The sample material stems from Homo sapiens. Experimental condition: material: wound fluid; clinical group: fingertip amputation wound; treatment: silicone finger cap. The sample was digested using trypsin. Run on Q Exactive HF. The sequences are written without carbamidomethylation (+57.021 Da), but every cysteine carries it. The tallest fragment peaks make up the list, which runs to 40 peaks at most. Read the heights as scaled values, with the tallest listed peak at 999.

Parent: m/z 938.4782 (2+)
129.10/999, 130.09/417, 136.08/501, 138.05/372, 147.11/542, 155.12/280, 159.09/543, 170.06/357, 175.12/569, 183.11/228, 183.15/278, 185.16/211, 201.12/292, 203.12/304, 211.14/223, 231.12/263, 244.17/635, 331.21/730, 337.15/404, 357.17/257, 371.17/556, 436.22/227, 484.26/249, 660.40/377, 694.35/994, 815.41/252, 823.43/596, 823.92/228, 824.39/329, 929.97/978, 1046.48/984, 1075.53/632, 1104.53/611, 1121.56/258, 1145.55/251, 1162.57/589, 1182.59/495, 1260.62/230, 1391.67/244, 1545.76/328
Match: no confident match